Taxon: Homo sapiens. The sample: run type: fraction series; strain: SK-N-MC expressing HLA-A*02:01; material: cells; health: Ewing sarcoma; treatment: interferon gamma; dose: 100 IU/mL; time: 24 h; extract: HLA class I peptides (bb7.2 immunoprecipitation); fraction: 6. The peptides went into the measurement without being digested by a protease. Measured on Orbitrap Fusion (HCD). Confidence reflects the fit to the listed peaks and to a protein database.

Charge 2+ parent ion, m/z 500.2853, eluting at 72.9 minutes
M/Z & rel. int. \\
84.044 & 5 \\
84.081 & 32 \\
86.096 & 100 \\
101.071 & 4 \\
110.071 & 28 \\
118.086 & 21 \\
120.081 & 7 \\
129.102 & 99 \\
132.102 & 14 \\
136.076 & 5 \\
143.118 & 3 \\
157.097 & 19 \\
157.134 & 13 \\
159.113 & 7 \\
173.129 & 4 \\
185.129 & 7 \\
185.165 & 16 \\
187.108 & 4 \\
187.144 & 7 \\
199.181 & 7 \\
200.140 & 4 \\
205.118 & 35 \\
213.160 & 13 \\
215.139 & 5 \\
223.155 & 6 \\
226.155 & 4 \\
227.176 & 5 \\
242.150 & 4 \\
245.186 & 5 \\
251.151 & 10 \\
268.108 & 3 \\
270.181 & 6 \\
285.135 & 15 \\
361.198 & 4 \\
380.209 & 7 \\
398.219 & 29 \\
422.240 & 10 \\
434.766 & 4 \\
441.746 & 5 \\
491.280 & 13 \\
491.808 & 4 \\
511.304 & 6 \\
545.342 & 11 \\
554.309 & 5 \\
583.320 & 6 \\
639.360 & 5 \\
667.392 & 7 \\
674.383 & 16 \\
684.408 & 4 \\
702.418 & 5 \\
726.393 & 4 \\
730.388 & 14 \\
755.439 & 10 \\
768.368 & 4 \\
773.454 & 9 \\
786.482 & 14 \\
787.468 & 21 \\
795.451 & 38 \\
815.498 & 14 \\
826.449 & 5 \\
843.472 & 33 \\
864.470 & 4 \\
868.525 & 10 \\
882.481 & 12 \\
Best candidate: GVLFHLQSV (prob. 0.99)
Mods: none; Chemical formula: C47H74N12O12; Calculated mass: 998.5549 Da; Precursor mass error: +1.1 ppm; Matched intensity: 68%; Backbone bonds with an ion: 7 of 8; Organism: Homo sapiens
Peaks accounted for: 84.044 = Imm-Q-NH3, 86.096 = Imm-L/I, 101.071 = Imm-Q, 110.071 = Imm-H, 118.086 = y1, 120.081 = Imm-F, 129.102 = a2, 157.097 = b2, 185.165 = internal-VL-CO, 187.108 = y2-H2O, 205.118 = y2, 213.160 = internal-VL, 223.155 = internal-HL-CO, 242.150 = internal-LQ, 251.151 = internal-HL, 270.181 = b3, 285.135 = internal-FH, 398.219 = internal-LFH, 422.240 = y7++, 441.746 = b8++, 491.280 = precursor-H2O++, 511.304 = internal-LFHL, 554.309 = b5, 583.320 = y5, 667.392 = b6, 730.388 = y6, 795.451 = b7, 826.449 = y7-NH3, 843.472 = y7, 864.470 = b8-H2O, 882.481 = b8